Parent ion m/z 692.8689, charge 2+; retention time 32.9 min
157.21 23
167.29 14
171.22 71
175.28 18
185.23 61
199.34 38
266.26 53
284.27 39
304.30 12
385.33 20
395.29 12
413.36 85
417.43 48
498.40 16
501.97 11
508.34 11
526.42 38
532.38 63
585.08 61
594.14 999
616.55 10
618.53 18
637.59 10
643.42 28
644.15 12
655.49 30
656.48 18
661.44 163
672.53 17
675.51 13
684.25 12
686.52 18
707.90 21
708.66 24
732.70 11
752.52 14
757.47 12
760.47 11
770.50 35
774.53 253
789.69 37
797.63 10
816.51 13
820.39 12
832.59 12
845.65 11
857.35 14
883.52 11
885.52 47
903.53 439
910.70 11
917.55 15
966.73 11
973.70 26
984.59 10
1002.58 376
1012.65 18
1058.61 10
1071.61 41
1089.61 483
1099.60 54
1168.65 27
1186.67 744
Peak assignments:
304.30	y(2) +ER
417.43	y(3) +I
532.38	y(4) +D
661.44	y(5) +E
774.53	y(6) +L
903.53	y(7) +E
1002.58	y(8) +V
1089.61	y(9) +S
1186.67	y(10) +P
594.14	y(10)^2+
199.34	b(2) +VV
157.21	y(1)-18
885.52	y(7)-18
1071.61	y(9)-18
1168.65	y(10)-18
585.08	y(10)-18^2+
171.22	a(2)
Top hit: VVPSVELEDIER
Chance of being right: 0.99
Also possible: none in contention
Chemical formula: C60H101N15O22
Theoretical neutral mass: 1383.7246 Da
Explained intensity: 80%
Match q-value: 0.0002
Order not fixed by the main ion series: E11-R12

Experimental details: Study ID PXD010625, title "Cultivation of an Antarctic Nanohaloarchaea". The study cultivates the Antarctic nanohaloarchaeon Candidatus Nanohaloarchaeum antarcticus and shows it depends on the haloarchaeal host Halorubrum lacusprofundi. Proteomics of an enrichment co-culture rich in the nanohaloarchaeon assessed its metabolic pathways and the very large SPEARE protein. Protein from one culture was separated by gel electrophoresis into molecular-weight slices, and each slice was analysed. The sample: run type: fraction series; organism: Candidatus Nanohaloarchaeum antarcticus with Halorubrum lacusprofundi (enrichment co-culture); material: cells (whole cell protein extract); extract: SDS-PAGE gel slice, in-gel trypsin digest; fraction: gel slice 52-95 kDa. Proteins were subjected to digestion with trypsin. The instrument used was Orbitrap Fusion Lumos. Low-resolution MS/MS; allow 0.5 m/z on fragment masses.